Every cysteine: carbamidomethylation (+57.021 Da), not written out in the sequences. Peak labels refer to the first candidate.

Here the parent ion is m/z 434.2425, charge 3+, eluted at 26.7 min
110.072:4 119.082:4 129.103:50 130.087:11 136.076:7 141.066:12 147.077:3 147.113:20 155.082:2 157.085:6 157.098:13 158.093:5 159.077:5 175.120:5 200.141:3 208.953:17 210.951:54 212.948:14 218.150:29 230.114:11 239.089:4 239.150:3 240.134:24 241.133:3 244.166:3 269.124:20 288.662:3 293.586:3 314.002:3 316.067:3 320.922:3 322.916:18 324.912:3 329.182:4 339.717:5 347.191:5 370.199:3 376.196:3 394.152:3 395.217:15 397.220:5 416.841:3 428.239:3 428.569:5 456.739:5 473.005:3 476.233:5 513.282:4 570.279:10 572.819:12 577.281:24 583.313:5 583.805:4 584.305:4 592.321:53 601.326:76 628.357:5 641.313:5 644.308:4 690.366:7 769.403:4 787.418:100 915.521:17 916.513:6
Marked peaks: 787.418 is y7 | 601.326 is y11²⁺ | 592.321 is y11-H2O²⁺ | 129.103 is a2 | 218.150 is y2 | 577.281 is y5 | 240.134 is b3-H2O | 147.113 is y1 | 915.521 is y8 | 157.098 is b2 | 141.066 is internal GT-H2O | 572.819 is y10²⁺ | 130.087 is y1-NH3 | 230.114 is internal TQ | 570.279 is internal PLTEE | 690.366 is y6 | 476.233 is y4 | 428.569 is p-NH3³⁺ | 347.191 is y3 | 641.313 is internal PLTEEA | 159.077 is internal GT | 513.282 is y9-H2O²⁺ | 329.182 is y3-H2O | 769.403 is y7-H2O | 200.141 is y2-H2O | 428.239 is p-H2O³⁺
Likeliest peptide: VGTQKPLTEEAK (0.99)
Modifications: none
Formula: C56H97N15O20
Precursor error: +1.7 ppm
Share of listed intensity explained: 66%
From protein: E-selectin (SELE, P16581)
Location: 84-95
Observed mass: 1299.706 Da

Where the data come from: Sample: Homo sapiens. The fragmentation method was HCD.